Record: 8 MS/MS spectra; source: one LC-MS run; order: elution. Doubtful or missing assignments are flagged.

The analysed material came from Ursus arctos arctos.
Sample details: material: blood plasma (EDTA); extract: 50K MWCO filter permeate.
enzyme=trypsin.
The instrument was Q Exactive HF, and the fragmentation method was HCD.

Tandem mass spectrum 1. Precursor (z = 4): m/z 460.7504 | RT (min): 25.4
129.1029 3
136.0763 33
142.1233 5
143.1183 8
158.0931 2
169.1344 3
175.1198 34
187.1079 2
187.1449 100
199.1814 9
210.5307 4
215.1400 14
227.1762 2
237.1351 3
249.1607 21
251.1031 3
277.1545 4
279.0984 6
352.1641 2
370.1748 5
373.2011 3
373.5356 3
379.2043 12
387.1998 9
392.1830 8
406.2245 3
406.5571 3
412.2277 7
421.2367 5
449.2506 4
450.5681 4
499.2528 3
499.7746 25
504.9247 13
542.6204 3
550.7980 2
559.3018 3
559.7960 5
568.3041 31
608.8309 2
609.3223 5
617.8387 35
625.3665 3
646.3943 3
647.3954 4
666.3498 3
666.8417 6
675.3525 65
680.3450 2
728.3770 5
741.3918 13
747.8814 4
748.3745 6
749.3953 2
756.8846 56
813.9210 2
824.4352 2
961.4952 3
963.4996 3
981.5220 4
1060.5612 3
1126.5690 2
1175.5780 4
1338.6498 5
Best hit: TLIYDVHTRPSGIPDR (confidence 75%)
Assignments:
129.1029 3 unassigned
136.0763 33 immonium Y
142.1233 5 unassigned
143.1183 8 unassigned
158.0931 2 y(1)-NH3
169.1344 3 unassigned
175.1198 34 y(1)
187.1079 2 unassigned
187.1449 100 a(2)
199.1814 9 internal-LI-CO
210.5307 4 unassigned
215.1400 14 b(2)
227.1762 2 internal-LI
237.1351 3 internal-VH
249.1607 21 internal-IY-CO
251.1031 3 internal-YD-CO
277.1545 4 internal-IY
279.0984 6 internal-YD
352.1641 2 internal-DVH
370.1748 5 y(3)-NH3
373.2011 3 unassigned
373.5356 3 unassigned
379.2043 12 y(10) 3+
387.1998 9 y(3)
392.1830 8 internal-IYD
406.2245 3 unassigned
406.5571 3 unassigned
412.2277 7 y(11) 3+
421.2367 5 unassigned
449.2506 4 y(8) 2+
450.5681 4 y(12) 3+
499.2528 3 unassigned
499.7746 25 y(9) 2+
504.9247 13 y(13) 3+
542.6204 3 y(14) 3+
550.7980 2 unassigned
559.3018 3 y(10)-H2O 2+
559.7960 5 y(10)-NH3 2+
568.3041 31 y(10) 2+
608.8309 2 y(11)-H2O 2+
609.3223 5 y(11)-NH3 2+
617.8387 35 y(11) 2+
625.3665 3 unassigned
646.3943 3 unassigned
647.3954 4 unassigned
666.3498 3 y(12)-H2O 2+
666.8417 6 y(12)-NH3 2+
675.3525 65 y(12) 2+
680.3450 2 unassigned
728.3770 5 unassigned
741.3918 13 y(7)
747.8814 4 y(13)-H2O 2+
748.3745 6 y(13)-NH3 2+
749.3953 2 unassigned
756.8846 56 y(13) 2+
813.9210 2 unassigned
824.4352 2 b(7)-H2O
961.4952 3 unassigned
963.4996 3 unassigned
981.5220 4 y(9)-NH3
1060.5612 3 unassigned
1126.5690 2 unassigned
1175.5780 4 unassigned
1338.6498 5 unassigned

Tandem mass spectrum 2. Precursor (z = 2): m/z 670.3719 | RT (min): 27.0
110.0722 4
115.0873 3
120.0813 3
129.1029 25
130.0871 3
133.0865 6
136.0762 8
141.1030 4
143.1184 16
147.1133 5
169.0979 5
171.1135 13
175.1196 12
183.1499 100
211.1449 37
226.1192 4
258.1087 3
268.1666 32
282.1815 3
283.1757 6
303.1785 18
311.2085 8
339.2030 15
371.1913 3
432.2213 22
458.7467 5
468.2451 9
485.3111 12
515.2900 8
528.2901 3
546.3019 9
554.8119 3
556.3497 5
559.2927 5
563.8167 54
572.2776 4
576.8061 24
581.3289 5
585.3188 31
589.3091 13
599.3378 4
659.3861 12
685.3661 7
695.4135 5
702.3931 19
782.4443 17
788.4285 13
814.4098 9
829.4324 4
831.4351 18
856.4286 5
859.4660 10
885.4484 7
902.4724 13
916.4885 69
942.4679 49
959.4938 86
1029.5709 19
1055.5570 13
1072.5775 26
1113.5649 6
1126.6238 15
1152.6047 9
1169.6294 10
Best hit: VAPLGAELR[+0.9840]EGAR (confidence 90%)
Assignments:
110.0722 4 unassigned
115.0873 3 unassigned
120.0813 3 unassigned
129.1029 25 unassigned
130.0871 3 unassigned
133.0865 6 unassigned
136.0762 8 unassigned
141.1030 4 internal-AP-CO
143.1184 16 a(2)
147.1133 5 unassigned
169.0979 5 internal-AP
171.1135 13 b(2)
175.1196 12 y(1)
183.1499 100 internal-PL-CO
211.1449 37 internal-PL
226.1192 4 unassigned
258.1087 3 internal-GAE
268.1666 32 b(3)
282.1815 3 internal-APL
283.1757 6 unassigned
303.1785 18 y(3)
311.2085 8 unassigned
339.2030 15 internal-APLG
371.1913 3 internal-LGAE
432.2213 22 y(4)
458.7467 5 unassigned
468.2451 9 internal-PLGAE
485.3111 12 unassigned
515.2900 8 unassigned
528.2901 3 unassigned
546.3019 9 unassigned
554.8119 3 unassigned
556.3497 5 unassigned
559.2927 5 unassigned
563.8167 54 unassigned
572.2776 4 y(5)-NH3
576.8061 24 y(11)-NH3 2+
581.3289 5 internal-PLGAEL
585.3188 31 y(11) 2+
589.3091 13 y(5)
599.3378 4 unassigned
659.3861 12 unassigned
685.3661 7 y(6)-NH3
695.4135 5 unassigned
702.3931 19 y(6)
782.4443 17 unassigned
788.4285 13 unassigned
814.4098 9 y(7)-NH3
829.4324 4 unassigned
831.4351 18 y(7)
856.4286 5 unassigned
859.4660 10 unassigned
885.4484 7 y(8)-NH3
902.4724 13 y(8)
916.4885 69 unassigned
942.4679 49 y(9)-NH3
959.4938 86 y(9)
1029.5709 19 unassigned
1055.5570 13 y(10)-NH3
1072.5775 26 y(10)
1113.5649 6 unassigned
1126.6238 15 unassigned
1152.6047 9 y(11)-NH3
1169.6294 10 y(11)

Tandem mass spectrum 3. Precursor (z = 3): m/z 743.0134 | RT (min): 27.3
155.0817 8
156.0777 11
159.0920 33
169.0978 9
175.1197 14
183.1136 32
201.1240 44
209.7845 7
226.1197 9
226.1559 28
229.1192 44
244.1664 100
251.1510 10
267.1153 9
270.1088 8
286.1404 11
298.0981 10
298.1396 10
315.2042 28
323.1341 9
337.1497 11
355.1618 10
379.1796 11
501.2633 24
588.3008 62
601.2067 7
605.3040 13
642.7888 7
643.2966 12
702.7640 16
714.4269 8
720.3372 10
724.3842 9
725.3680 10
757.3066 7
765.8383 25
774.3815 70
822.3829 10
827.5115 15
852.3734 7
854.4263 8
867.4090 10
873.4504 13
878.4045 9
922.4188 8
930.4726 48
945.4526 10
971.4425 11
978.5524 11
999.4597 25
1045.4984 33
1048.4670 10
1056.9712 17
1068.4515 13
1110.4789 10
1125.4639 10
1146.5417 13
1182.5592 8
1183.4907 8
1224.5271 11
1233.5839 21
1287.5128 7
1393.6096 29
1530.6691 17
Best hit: LDGPAEIHC[+57.0215]STN[+0.9840]GVWSGEAPK with an M+1 precursor (confidence 90%)
Assignments:
155.0817 8 internal-GP
156.0777 11 unassigned
159.0920 33 immonium W
169.0978 9 internal-PA
175.1197 14 unassigned
183.1136 32 unassigned
201.1240 44 a(2)
209.7845 7 unassigned
226.1197 9 internal-GPA
226.1559 28 y(2)-H2O
229.1192 44 b(2)
244.1664 100 y(2)
251.1510 10 internal-IH
267.1153 9 unassigned
270.1088 8 internal-DGP
286.1404 11 b(3)
298.0981 10 internal-HC[+57.0215]
298.1396 10 internal-PAE
315.2042 28 y(3)
323.1341 9 unassigned
337.1497 11 unassigned
355.1618 10 internal-GPAE
379.1796 11 y(7)-NH3 2+
501.2633 24 y(5)
588.3008 62 y(6)
601.2067 7 unassigned
605.3040 13 unassigned
642.7888 7 unassigned
643.2966 12 unassigned
702.7640 16 unassigned
714.4269 8 unassigned
720.3372 10 unassigned
724.3842 9 unassigned
725.3680 10 unassigned
757.3066 7 unassigned
765.8383 25 y(14) 2+
774.3815 70 y(7)
822.3829 10 y(15) 2+
827.5115 15 unassigned
852.3734 7 unassigned
854.4263 8 unassigned
867.4090 10 unassigned
873.4504 13 y(8)
878.4045 9 unassigned
922.4188 8 y(17) 2+
930.4726 48 y(9)
945.4526 10 unassigned
971.4425 11 unassigned
978.5524 11 unassigned
999.4597 25 y(19) 2+
1045.4984 33 y(10)
1048.4670 10 y(20)-NH3 2+
1056.9712 17 y(20) 2+
1068.4515 13 unassigned
1110.4789 10 unassigned
1125.4639 10 unassigned
1146.5417 13 y(11)
1182.5592 8 unassigned
1183.4907 8 unassigned
1224.5271 11 unassigned
1233.5839 21 y(12)
1287.5128 7 unassigned
1393.6096 29 y(13)
1530.6691 17 y(14)

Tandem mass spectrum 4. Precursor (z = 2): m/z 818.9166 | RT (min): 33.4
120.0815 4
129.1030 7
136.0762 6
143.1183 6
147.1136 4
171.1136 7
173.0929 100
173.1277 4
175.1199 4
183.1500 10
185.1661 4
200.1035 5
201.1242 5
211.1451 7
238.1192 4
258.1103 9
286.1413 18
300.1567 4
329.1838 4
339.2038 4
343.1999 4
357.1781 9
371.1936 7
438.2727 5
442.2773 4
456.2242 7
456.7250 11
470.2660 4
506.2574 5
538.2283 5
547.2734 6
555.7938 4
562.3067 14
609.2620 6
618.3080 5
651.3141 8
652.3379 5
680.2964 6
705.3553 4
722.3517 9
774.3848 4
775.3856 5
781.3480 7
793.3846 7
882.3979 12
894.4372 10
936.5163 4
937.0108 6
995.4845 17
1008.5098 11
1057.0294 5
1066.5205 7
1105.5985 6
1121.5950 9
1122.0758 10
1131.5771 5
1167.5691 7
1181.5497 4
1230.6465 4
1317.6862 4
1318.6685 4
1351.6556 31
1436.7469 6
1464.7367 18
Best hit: VADALTTAAGHLDDLPG (confidence 95%)
Assignments:
120.0815 4 unassigned
129.1030 7 unassigned
136.0762 6 unassigned
143.1183 6 a(2)
147.1136 4 unassigned
171.1136 7 b(2)
173.0929 100 y(2)
173.1277 4 unassigned
175.1199 4 unassigned
183.1500 10 internal-LP-CO
185.1661 4 unassigned
200.1035 5 internal-AAG
201.1242 5 unassigned
211.1451 7 internal-LP
238.1192 4 unassigned
258.1103 9 internal-ADA
286.1413 18 b(3)
300.1567 4 internal-DAL
329.1838 4 a(4)
339.2038 4 unassigned
343.1999 4 unassigned
357.1781 9 b(4)
371.1936 7 internal-ADAL
438.2727 5 unassigned
442.2773 4 unassigned
456.2242 7 unassigned
456.7250 11 unassigned
470.2660 4 b(5)
506.2574 5 unassigned
538.2283 5 unassigned
547.2734 6 unassigned
555.7938 4 unassigned
562.3067 14 unassigned
609.2620 6 unassigned
618.3080 5 unassigned
651.3141 8 unassigned
652.3379 5 unassigned
680.2964 6 unassigned
705.3553 4 unassigned
722.3517 9 unassigned
774.3848 4 unassigned
775.3856 5 unassigned
781.3480 7 unassigned
793.3846 7 unassigned
882.3979 12 unassigned
894.4372 10 y(9)
936.5163 4 unassigned
937.0108 6 unassigned
995.4845 17 unassigned
1008.5098 11 b(11)
1057.0294 5 unassigned
1066.5205 7 y(11)
1105.5985 6 unassigned
1121.5950 9 b(12)
1122.0758 10 unassigned
1131.5771 5 unassigned
1167.5691 7 y(12)
1181.5497 4 unassigned
1230.6465 4 unassigned
1317.6862 4 unassigned
1318.6685 4 unassigned
1351.6556 31 b(14)
1436.7469 6 a(15)
1464.7367 18 b(15)

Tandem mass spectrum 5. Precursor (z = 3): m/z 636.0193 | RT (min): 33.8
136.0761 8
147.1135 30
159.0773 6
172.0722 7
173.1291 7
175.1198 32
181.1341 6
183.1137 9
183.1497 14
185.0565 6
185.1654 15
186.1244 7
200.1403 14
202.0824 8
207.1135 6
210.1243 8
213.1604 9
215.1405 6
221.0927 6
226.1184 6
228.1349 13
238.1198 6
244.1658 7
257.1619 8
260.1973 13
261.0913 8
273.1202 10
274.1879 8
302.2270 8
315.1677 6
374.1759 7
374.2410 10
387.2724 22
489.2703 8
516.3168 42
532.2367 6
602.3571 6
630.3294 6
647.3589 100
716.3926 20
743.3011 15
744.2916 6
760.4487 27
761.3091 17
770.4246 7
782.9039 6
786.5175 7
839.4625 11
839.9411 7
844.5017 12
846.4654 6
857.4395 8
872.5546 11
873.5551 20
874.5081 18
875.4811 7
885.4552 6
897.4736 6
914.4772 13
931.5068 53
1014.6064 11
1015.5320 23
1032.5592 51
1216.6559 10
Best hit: KVLNSFSDGLKNLDNLK with an M+1 precursor (confidence 45%); else KVLN[+0.9840]SFSDGLKNLDNLK (confidence 45%)
The 1 Da shift has two readings: isotope or deamidation.
Assignments (top candidate):
136.0761 8 unassigned
147.1135 30 y(1)
159.0773 6 unassigned
172.0722 7 unassigned
173.1291 7 unassigned
175.1198 32 unassigned
181.1341 6 unassigned
183.1137 9 unassigned
183.1497 14 unassigned
185.0565 6 unassigned
185.1654 15 unassigned
186.1244 7 unassigned
200.1403 14 unassigned
202.0824 8 unassigned
207.1135 6 unassigned
210.1243 8 unassigned
213.1604 9 unassigned
215.1405 6 unassigned
221.0927 6 unassigned
226.1184 6 unassigned
228.1349 13 unassigned
238.1198 6 unassigned
244.1658 7 unassigned
257.1619 8 unassigned
260.1973 13 y(2)
261.0913 8 unassigned
273.1202 10 unassigned
274.1879 8 unassigned
302.2270 8 unassigned
315.1677 6 unassigned
374.1759 7 unassigned
374.2410 10 y(3)
387.2724 22 unassigned
489.2703 8 y(4)
516.3168 42 unassigned
532.2367 6 unassigned
602.3571 6 y(5)
630.3294 6 unassigned
647.3589 100 unassigned
716.3926 20 y(6)
743.3011 15 unassigned
744.2916 6 unassigned
760.4487 27 unassigned
761.3091 17 unassigned
770.4246 7 unassigned
782.9039 6 y(14) 2+
786.5175 7 unassigned
839.4625 11 unassigned
839.9411 7 unassigned
844.5017 12 y(7)
846.4654 6 unassigned
857.4395 8 unassigned
872.5546 11 unassigned
873.5551 20 unassigned
874.5081 18 unassigned
875.4811 7 unassigned
885.4552 6 unassigned
897.4736 6 unassigned
914.4772 13 unassigned
931.5068 53 unassigned
1014.6064 11 y(9)
1015.5320 23 unassigned
1032.5592 51 unassigned
1216.6559 10 y(11)

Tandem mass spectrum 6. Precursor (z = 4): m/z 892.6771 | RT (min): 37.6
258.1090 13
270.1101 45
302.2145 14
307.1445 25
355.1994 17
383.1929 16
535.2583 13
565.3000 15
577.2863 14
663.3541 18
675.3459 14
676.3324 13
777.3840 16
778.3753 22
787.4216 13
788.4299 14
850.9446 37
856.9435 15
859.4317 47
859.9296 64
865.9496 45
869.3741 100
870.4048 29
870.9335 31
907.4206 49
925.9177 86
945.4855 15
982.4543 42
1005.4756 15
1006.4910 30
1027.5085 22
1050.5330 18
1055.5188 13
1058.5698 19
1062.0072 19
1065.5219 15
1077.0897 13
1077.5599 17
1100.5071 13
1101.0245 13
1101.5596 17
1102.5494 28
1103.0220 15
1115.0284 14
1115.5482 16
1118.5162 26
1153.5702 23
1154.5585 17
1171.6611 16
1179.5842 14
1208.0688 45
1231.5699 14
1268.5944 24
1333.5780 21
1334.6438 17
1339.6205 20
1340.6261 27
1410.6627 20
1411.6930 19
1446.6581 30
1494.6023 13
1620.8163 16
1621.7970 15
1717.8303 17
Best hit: SQC[+57.0215]LSEVERDELPGDLPPLAADFVEDKEVC[+57.0215]K plus a sodium ion in place of a proton (+21.982 Da), site not determined (confidence 90%)
Assignments:
258.1090 13 internal-AAD
270.1101 45 unassigned
302.2145 14 unassigned
307.1445 25 y(2)
355.1994 17 unassigned
383.1929 16 unassigned
535.2583 13 y(4)
565.3000 15 internal-PPLAAD
577.2863 14 y(9) 2+
663.3541 18 y(5)
675.3459 14 unassigned
676.3324 13 unassigned
777.3840 16 unassigned
778.3753 22 y(6)
787.4216 13 unassigned
788.4299 14 unassigned
850.9446 37 unassigned
856.9435 15 unassigned
859.4317 47 y(15) 2+
859.9296 64 y(15) 2+ M+1
865.9496 45 unassigned
869.3741 100 b(15) 2+
870.4048 29 unassigned
870.9335 31 unassigned
907.4206 49 y(7)
925.9177 86 b(16) 2+
945.4855 15 unassigned
982.4543 42 unassigned
1005.4756 15 unassigned
1006.4910 30 y(8)
1027.5085 22 unassigned
1050.5330 18 unassigned
1055.5188 13 unassigned
1058.5698 19 unassigned
1062.0072 19 unassigned
1065.5219 15 unassigned
1077.0897 13 unassigned
1077.5599 17 unassigned
1100.5071 13 unassigned
1101.0245 13 unassigned
1101.5596 17 unassigned
1102.5494 28 unassigned
1103.0220 15 unassigned
1115.0284 14 b(20) 2+
1115.5482 16 unassigned
1118.5162 26 unassigned
1153.5702 23 y(9)
1154.5585 17 unassigned
1171.6611 16 unassigned
1179.5842 14 unassigned
1208.0688 45 b(22) 2+
1231.5699 14 y(22)-NH3 2+
1268.5944 24 y(10)
1333.5780 21 b(11)
1334.6438 17 unassigned
1339.6205 20 y(11)
1340.6261 27 y(11) M+1
1410.6627 20 y(12)
1411.6930 19 unassigned
1446.6581 30 b(12)
1494.6023 13 unassigned
1620.8163 16 y(14)
1621.7970 15 unassigned
1717.8303 17 y(15)

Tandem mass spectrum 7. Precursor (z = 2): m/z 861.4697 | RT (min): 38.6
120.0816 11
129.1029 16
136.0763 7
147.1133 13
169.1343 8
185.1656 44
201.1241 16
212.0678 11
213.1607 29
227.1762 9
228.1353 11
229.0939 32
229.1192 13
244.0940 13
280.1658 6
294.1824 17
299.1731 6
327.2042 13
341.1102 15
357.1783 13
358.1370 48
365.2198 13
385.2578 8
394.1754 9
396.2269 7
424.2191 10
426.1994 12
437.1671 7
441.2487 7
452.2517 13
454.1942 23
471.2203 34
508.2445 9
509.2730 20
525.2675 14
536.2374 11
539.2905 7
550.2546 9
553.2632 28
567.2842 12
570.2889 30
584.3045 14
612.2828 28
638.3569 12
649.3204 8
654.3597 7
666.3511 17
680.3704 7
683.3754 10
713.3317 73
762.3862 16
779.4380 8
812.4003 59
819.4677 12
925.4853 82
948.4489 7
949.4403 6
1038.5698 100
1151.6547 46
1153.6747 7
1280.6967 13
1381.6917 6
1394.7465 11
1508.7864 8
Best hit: AAGQELLLELEKNHR with an M+1 precursor (confidence 25%); else AAGQLELLELEKNHR with an M+1 precursor (confidence 15%)
Two adjacent residues could be the other way round.
Assignments (top candidate):
120.0816 11 unassigned
129.1029 16 unassigned
136.0763 7 unassigned
147.1133 13 unassigned
169.1343 8 unassigned
185.1656 44 unassigned
201.1241 16 unassigned
212.0678 11 unassigned
213.1607 29 unassigned
227.1762 9 unassigned
228.1353 11 unassigned
229.0939 32 unassigned
229.1192 13 unassigned
244.0940 13 unassigned
280.1658 6 unassigned
294.1824 17 unassigned
299.1731 6 unassigned
327.2042 13 unassigned
341.1102 15 unassigned
357.1783 13 unassigned
358.1370 48 unassigned
365.2198 13 unassigned
385.2578 8 unassigned
394.1754 9 unassigned
396.2269 7 unassigned
424.2191 10 unassigned
426.1994 12 unassigned
437.1671 7 unassigned
441.2487 7 unassigned
452.2517 13 unassigned
454.1942 23 unassigned
471.2203 34 unassigned
508.2445 9 unassigned
509.2730 20 unassigned
525.2675 14 unassigned
536.2374 11 unassigned
539.2905 7 unassigned
550.2546 9 unassigned
553.2632 28 b(6)-NH3
567.2842 12 unassigned
570.2889 30 b(6)
584.3045 14 unassigned
612.2828 28 unassigned
638.3569 12 unassigned
649.3204 8 unassigned
654.3597 7 unassigned
666.3511 17 b(7)-NH3
680.3704 7 unassigned
683.3754 10 b(7)
713.3317 73 unassigned
762.3862 16 unassigned
779.4380 8 b(8)-NH3
812.4003 59 unassigned
819.4677 12 unassigned
925.4853 82 b(9)
948.4489 7 unassigned
949.4403 6 unassigned
1038.5698 100 b(10)
1151.6547 46 y(9)
1153.6747 7 unassigned
1280.6967 13 unassigned
1381.6917 6 unassigned
1394.7465 11 unassigned
1508.7864 8 unassigned

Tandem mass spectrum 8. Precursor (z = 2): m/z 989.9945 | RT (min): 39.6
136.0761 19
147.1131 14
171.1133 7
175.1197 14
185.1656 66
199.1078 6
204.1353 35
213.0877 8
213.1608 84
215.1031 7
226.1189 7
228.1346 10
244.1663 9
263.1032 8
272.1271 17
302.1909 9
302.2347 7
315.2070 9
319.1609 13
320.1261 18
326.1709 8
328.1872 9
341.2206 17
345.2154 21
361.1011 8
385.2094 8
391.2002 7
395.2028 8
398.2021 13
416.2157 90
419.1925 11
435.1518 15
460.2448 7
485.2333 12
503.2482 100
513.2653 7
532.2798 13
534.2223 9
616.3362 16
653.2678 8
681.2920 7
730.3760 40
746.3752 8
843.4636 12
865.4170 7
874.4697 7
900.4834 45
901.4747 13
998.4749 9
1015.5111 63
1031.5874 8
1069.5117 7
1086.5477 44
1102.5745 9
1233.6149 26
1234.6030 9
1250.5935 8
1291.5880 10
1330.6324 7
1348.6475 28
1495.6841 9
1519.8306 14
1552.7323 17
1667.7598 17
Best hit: VLVDGFDFAN[+0.9840]GINISPDGK (confidence 95%)
Assignments:
136.0761 19 unassigned
147.1131 14 y(1)
171.1133 7 internal-GI
175.1197 14 unassigned
185.1656 66 a(2)
199.1078 6 unassigned
204.1353 35 y(2)
213.0877 8 internal-PD
213.1608 84 b(2)
215.1031 7 internal-VD
226.1189 7 unassigned
228.1346 10 internal-IN
244.1663 9 unassigned
263.1032 8 internal-FD
272.1271 17 internal-VDG
302.1909 9 unassigned
302.2347 7 unassigned
315.2070 9 unassigned
319.1609 13 y(3)
320.1261 18 internal-DGF
326.1709 8 unassigned
328.1872 9 internal-LVD
341.2206 17 internal-INI
345.2154 21 unassigned
361.1011 8 unassigned
385.2094 8 internal-LVDG
391.2002 7 unassigned
395.2028 8 unassigned
398.2021 13 y(4)-H2O
416.2157 90 y(4)
419.1925 11 internal-VDGF
435.1518 15 internal-DGFD
460.2448 7 unassigned
485.2333 12 y(5)-H2O
503.2482 100 y(5)
513.2653 7 unassigned
532.2798 13 unassigned
534.2223 9 unassigned
616.3362 16 y(6)
653.2678 8 unassigned
681.2920 7 unassigned
730.3760 40 y(7)
746.3752 8 b(7)
843.4636 12 y(8)
865.4170 7 unassigned
874.4697 7 unassigned
900.4834 45 y(9)
901.4747 13 unassigned
998.4749 9 y(10)-NH3
1015.5111 63 y(10)
1031.5874 8 unassigned
1069.5117 7 y(11)-NH3
1086.5477 44 y(11)
1102.5745 9 unassigned
1233.6149 26 y(12)
1234.6030 9 unassigned
1250.5935 8 unassigned
1291.5880 10 unassigned
1330.6324 7 y(13)-H2O
1348.6475 28 y(13)
1495.6841 9 unassigned
1519.8306 14 unassigned
1552.7323 17 y(15)
1667.7598 17 y(16)